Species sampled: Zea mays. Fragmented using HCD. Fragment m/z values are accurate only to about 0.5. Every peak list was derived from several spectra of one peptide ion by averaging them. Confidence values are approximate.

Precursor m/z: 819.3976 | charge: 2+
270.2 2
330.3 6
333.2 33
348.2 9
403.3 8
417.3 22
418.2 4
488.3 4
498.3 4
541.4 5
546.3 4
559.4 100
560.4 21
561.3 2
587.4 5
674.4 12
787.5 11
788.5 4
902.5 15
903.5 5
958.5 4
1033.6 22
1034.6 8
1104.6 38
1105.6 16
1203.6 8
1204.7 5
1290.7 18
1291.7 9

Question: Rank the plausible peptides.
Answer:
  SFISVAMDIDPEWK (almost certain, 99%)

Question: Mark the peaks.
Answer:
330.3,b3-H2O
333.2,y2
348.2,b3
417.3,b4-H2O
541.4,y4-H2O
559.4,y4
560.4,y4 M+1
587.4,b6-H2O
674.4,y5
787.5,y6
788.5,y6 M+1
902.5,y7
903.5,y7 M+1
1033.6,y8
1034.6,y8 M+1
1104.6,y9
1105.6,y9 M+1
1203.6,y10
1204.7,y10 M+1
1290.7,y11
1291.7,y11 M+1

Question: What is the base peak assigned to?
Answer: The annotation at m/z 559.4 is y4, which stands for the last 4 residues (PEWK), charge 1+.

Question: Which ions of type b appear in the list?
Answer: b3.

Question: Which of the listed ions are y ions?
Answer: y2, y4, y5, y6, y7, y8, y9, y10 and y11.